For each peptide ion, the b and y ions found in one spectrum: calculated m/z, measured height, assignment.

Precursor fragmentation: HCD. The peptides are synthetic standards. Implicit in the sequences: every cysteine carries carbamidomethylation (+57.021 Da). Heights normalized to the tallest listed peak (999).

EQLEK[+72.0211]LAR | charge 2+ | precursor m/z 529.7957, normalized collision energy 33
175.119[328] "y1"
246.156[323] "y2"
258.108[181] "b2"
280.182[14] "y4++"
344.703[9] "y5++"
359.240[395] "y3"
371.193[21] "b3"
401.245[61] "y6++"
442.740[4] "b7++"
559.356[600] "y4"
688.399[801] "y5"
700.351[4] "b5"
801.483[999] "y6"
884.472[3] "b7"
929.541[10] "y7"

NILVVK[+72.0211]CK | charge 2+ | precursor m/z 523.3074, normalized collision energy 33
147.113[522] "y1"
228.134[753] "b2"
341.218[999] "b3"
440.287[107] "b4"

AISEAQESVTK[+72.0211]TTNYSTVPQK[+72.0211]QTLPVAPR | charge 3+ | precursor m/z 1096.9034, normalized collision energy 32
172.108[5] "y3++"
175.119[53] "y1"
185.128[60] "b2"
272.172[290] "y2"
343.209[177] "y3"
377.235[5] "y7++"
401.203[21] "b4"
442.277[24] "y4"
472.240[68] "b5"
539.330[769] "y5"
541.322[34] "y9++"
600.299[94] "b6"
605.351[4] "y10++"
652.414[80] "y6"
653.878[540] "y11++"
659.330[8] "b12++"
703.412[67] "y12++"
729.341[110] "b7"
753.462[137] "y7"
766.876[29] "b14++"
797.452[39] "y14++"
816.373[25] "b8"
848.407[188] "b15++"
881.520[143] "y8"
891.923[4] "b16++"
915.442[93] "b9"
986.529[7] "y17++"
1016.490[39] "b10"
1040.508[8] "b19++"
1081.636[159] "y9"
1104.537[24] "b20++"
1209.695[7] "y10"
1216.606[40] "b11"
1306.748[999] "y11"
1317.653[25] "b12"
1375.690[6] "b24++"
1405.816[30] "y12"
1418.701[5] "b13"
1506.864[14] "y13"
1593.896[14] "y14"
1695.807[20] "b15"
1782.839[4] "b16"

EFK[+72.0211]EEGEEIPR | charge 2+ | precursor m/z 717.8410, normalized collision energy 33
175.119[176] "y1"
272.172[527] "y2"
277.118[30] "b2"
385.256[153] "y3"
477.234[187] "b3"
514.298[194] "y4"
579.786[63] "y9++"
643.341[72] "y5"
700.362[667] "y6"
829.405[711] "y7"
958.448[999] "y8"
1158.564[321] "y9"
1260.563[35] "b10"

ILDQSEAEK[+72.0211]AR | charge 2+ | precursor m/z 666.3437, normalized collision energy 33
175.119[125] "y1"
227.175[242] "b2"
246.156[72] "y2"
342.202[105] "b3"
446.272[148] "y3"
470.261[15] "b4"
557.293[21] "b5"
575.315[163] "y4"
609.802[11] "y10++"
646.352[342] "y5"
757.373[33] "b7"
775.394[305] "y6"
862.427[698] "y7"
990.485[250] "y8"
1105.512[999] "y9"
1218.596[138] "y10"

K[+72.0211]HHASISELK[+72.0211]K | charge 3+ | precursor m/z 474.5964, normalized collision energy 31
147.113[178] "y1"
169.595[2] "b2++"
230.660[14] "y3++"
238.124[75] "b3++"
273.643[188] "b4++"
295.181[3] "y4++"
317.159[563] "b5++"
338.182[229] "b2"
338.697[90] "y5++"
347.229[382] "y2"
373.701[80] "b6++"
395.239[54] "y6++"
417.217[75] "b7++"
460.313[381] "y3"
475.241[997] "b3"
481.738[66] "b8++"
538.280[29] "b9++"
542.803[30] "y9++"
546.278[138] "b4"
589.356[177] "y4"
611.333[40] "y10++"
633.310[500] "b5"
638.338[3] "b10++"
676.388[999] "y5"
746.394[65] "b6"
789.472[119] "y6"
876.504[49] "y7"
947.541[18] "y8"
962.469[40] "b8"
1084.600[8] "y9"

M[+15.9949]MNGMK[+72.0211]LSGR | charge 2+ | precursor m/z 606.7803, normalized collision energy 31
175.119[536] "y1"
232.140[225] "y2"
279.083[368] "b2"
316.690[7] "y5++"
319.172[510] "y3"
382.210[13] "y6++"
393.126[123] "b3"
410.721[4] "y7++"
432.257[542] "y4"
450.148[66] "b4"
467.742[44] "y8++"
533.263[39] "y9++"
581.188[10] "b5"
632.373[541] "y5"
763.413[225] "y6"
781.304[3] "b6"
820.435[610] "y7"
934.477[999] "y8"
1065.518[274] "y9"

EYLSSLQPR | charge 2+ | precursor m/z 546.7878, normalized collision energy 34
175.119[133] "y1"
257.161[17] "y4++"
272.172[252] "y2"
293.113[191] "b2"
400.230[119] "y3"
406.197[7] "b3"
513.314[158] "y4"
600.346[357] "y5"
687.378[999] "y6"
693.345[85] "b6"
800.462[533] "y7"
963.526[19] "y8"

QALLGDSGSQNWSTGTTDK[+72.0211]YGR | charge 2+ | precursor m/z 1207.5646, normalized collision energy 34
175.119[403] "y1"
200.103[591] "b2"
232.140[313] "y2"
313.187[999] "b3"
395.204[284] "y3"
595.320[782] "y4"
710.347[217] "y5"
811.394[325] "y6"
912.442[162] "y7"
969.464[757] "y8"
1070.511[507] "y9"
1071.506[247] "b11"
1157.543[984] "y10"
1343.623[411] "y11"
1344.618[260] "b13"
1457.666[424] "y12"
1585.724[79] "y13"
1816.810[218] "y16"
1988.858[236] "y18"

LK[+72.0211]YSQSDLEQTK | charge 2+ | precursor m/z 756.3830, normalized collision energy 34
147.113[92] "y1"
248.160[107] "y2"
314.207[790] "b2"
376.219[134] "y3"
477.271[139] "b3"
505.262[160] "y4"
564.303[30] "b4"
618.346[189] "y5"
692.361[25] "b5"
699.841[29] "y11++"
733.373[83] "y6"
820.405[248] "y7"
894.420[28] "b7"
948.463[110] "y8"
1035.495[589] "y9"
1198.559[999] "y10"
1398.675[23] "y11"

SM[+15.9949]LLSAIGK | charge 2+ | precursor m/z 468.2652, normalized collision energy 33
147.113[576] "y1"
204.134[830] "y2"
235.075[999] "b2"
317.218[466] "y3"
348.159[234] "b3"
388.255[241] "y4"
475.287[519] "y5"
588.372[578] "y6"
701.456[846] "y7"

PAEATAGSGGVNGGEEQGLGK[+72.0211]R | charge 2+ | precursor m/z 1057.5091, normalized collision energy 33
169.097[456] "b2"
175.119[247] "y1"
298.140[860] "b3"
369.177[646] "b4"
432.257[404] "y3"
470.225[162] "b5"
541.262[162] "b6"
602.362[189] "y5"
730.421[256] "y6"
859.463[237] "y7"
1045.527[167] "y9"
1102.549[456] "y10"
1216.592[740] "y11"
1372.682[279] "y13"
1429.703[802] "y14"
1516.735[395] "y15"
1573.756[999] "y16"
1644.794[394] "y17"
1745.841[413] "y18"
1816.878[147] "y19"

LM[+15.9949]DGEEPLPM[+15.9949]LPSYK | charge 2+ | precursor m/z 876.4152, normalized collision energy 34
147.113[413] "y1"
261.127[284] "b2"
310.176[104] "y2"
376.154[184] "b3"
397.208[148] "y3"
494.261[999] "y4"
851.433[933] "y7"
1061.570[551] "y9"
1190.613[180] "y10"
1491.704[150] "y13"